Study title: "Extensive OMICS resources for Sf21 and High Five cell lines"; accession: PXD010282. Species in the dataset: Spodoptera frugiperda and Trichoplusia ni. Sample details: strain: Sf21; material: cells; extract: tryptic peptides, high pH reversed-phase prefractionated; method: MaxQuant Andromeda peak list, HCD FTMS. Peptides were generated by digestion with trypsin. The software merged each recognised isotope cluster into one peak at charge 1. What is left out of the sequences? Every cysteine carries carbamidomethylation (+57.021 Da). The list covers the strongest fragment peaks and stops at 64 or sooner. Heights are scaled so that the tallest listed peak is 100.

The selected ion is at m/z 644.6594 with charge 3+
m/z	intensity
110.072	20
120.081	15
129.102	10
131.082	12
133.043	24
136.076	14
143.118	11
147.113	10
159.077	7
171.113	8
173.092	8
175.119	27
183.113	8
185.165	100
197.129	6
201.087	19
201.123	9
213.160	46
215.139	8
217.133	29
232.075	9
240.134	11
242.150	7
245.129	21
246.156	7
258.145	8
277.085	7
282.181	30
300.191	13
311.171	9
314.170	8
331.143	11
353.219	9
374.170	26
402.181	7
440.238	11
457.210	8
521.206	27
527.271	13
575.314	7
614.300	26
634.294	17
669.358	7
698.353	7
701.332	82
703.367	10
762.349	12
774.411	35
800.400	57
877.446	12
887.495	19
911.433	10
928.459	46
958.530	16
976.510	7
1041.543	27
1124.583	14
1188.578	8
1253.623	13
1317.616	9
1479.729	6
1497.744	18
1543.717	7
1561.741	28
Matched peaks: [(110.07, "immonium H"), (120.08, "immonium F"), (131.08, "internal SA-28"), (159.08, "internal SA"), (175.12, "y1"), (183.11, "internal LS-18"), (185.17, "a2"), (201.12, "internal LS"), (213.16, "b2"), (217.13, "internal PF-28"), (242.15, "internal LQ"), (245.13, "internal PF"), (246.16, "y2"), (277.09, "internal EM[+15.9949]"), (282.18, "b3-18"), (300.19, "b3"), (353.22, "b4-18"), (374.17, "internal PFE"), (440.24, "y4"), (521.21, "internal PFEM[+15.9949]"), (527.27, "y5"), (614.30, "y6"), (634.29, "internal PFEM[+15.9949]L"), (701.33, "y7"), (762.35, "internal PFEM[+15.9949]LQ"), (800.40, "y8"), (911.43, "y9-17"), (928.46, "y9"), (1041.54, "y10"), (1124.58, "y11-64"), (1188.58, "y11"), (1253.62, "y12-64"), (1317.62, "y12"), (1497.74, "y14-64"), (1561.74, "y14")]
Best match: VLSAPFEM[+15.9949]LQVSSSGHAR (confidence 99%)
Modifications: oxidation on M8; Bonds covered: 14 of 17; Measured neutral mass: 1930.956 Da